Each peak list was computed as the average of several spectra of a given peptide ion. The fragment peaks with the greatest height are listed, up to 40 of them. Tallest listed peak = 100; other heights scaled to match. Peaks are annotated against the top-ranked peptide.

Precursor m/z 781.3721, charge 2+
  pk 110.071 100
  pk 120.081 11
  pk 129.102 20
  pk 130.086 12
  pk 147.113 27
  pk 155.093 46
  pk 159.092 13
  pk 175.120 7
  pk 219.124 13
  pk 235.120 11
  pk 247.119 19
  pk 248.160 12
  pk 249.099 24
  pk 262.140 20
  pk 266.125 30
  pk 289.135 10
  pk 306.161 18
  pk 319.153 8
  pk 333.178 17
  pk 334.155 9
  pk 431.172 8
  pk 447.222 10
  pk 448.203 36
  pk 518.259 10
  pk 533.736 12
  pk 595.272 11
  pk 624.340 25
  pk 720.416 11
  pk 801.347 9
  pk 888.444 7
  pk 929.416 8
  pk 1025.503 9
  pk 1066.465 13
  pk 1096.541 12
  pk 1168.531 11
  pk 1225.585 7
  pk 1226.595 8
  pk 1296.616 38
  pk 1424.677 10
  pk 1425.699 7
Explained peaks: 110.071 H immonium; 120.081 F immonium; 129.102 y1-H2O; 130.086 y1-NH3; 147.113 y1; 248.160 y2; 249.099 b2-NH3; 266.125 b2; 319.153 b3-H2O; 533.736 b10++; 888.444 y8; 1025.503 y9; 1066.465 b10; 1096.541 y10; 1225.585 y11; 1226.595 y11 isotope; 1296.616 y12; 1424.677 y13; 1425.699 y13 isotope
Proposed peptides:
* HQAEAHAAIDTFTK with a sodium ion in place of a proton (+21.982 Da); the site is not settled | 0.99

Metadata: The analysed material came from Escherichia coli. The fragments were produced by HCD.